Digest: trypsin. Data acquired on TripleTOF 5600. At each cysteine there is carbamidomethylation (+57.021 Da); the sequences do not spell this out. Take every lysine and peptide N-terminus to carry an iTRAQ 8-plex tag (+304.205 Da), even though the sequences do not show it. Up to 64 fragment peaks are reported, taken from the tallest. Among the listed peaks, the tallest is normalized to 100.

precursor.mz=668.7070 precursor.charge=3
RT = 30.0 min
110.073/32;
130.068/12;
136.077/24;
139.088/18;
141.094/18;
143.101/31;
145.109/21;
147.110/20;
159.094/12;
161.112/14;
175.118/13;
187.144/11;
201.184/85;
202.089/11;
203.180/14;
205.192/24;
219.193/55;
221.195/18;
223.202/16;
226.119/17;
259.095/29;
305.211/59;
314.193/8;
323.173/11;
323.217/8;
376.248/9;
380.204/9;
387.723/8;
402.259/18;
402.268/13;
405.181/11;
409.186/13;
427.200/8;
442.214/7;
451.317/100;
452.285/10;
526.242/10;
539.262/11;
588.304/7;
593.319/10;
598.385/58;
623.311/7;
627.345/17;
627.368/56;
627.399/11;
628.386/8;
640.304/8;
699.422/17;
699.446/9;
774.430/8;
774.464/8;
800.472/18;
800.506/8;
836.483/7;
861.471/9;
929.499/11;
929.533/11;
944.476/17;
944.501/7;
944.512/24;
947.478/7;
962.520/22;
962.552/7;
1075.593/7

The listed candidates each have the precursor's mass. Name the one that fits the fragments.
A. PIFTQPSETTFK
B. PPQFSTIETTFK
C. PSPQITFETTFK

B; PPQFSTIETTFK. Matched b and y ion counts: 7 for A, 11 for B and 7 for C.

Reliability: almost certain
Fragment annotation: 305.211 is cleaved tag | 402.268 is b1 | 451.317 is y1 | 598.385 is y2 | 627.368 is b3 | 699.446 is y3 | 774.430 is b4 | 800.472 is y4 | 861.471 is b5 | 929.533 is y5 | 944.512 is b6-H2O | 962.520 is b6 | 1075.593 is b7